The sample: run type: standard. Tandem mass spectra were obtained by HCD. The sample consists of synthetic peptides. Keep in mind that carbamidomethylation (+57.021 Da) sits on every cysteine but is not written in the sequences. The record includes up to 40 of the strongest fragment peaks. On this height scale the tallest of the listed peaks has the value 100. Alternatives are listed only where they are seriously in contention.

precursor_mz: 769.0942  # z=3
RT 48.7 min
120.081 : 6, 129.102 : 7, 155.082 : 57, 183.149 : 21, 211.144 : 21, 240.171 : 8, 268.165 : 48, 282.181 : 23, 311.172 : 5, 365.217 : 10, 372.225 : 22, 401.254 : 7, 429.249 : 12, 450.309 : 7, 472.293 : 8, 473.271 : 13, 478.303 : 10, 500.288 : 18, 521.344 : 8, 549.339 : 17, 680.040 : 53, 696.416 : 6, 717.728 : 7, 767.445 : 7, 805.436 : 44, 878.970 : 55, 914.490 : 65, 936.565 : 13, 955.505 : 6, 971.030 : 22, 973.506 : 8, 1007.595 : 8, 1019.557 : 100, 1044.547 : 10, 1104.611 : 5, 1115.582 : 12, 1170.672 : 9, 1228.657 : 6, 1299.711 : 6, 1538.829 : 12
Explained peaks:
372.23: y3 +PQK
473.27: y4 +T
973.51: y9
1044.55: y10 +A
1115.58: y11 +A
1228.66: y12 +L
1299.71: y13 +A
1538.83: y16 +PAA
805.44: y17^2+ +A
878.97: y18^2+ +F
914.49: y19^2+ +A
971.03: y20^2+ +L
1019.56: y21^2+ +P
680.04: y21^3+
1104.61: y23^2+ +GL
155.08: b2 +PG
268.17: b3 +L
365.22: b4 +P
478.30: b5 +L
549.34: b6 +A
767.45: b8 +FA
129.10: y1-18
240.17: a3
450.31: a5
521.34: a6
183.15: int(LP-28)
211.14: int(LP)
282.18: int(PLA)
311.17: int(APAA)
429.25: int(PLAF)
500.29: int(PLAFA)
120.08: imm F
Best match: PGLPLAFAPAAALAASGRAETPQK
Assignment confidence: 99%
Alternatives: none
PTMs: none | Calculated monoisotopic mass: 2304.2590 Da | Backbone bonds with an ion: 15 of 23 | Measured neutral mass: 2304.261 Da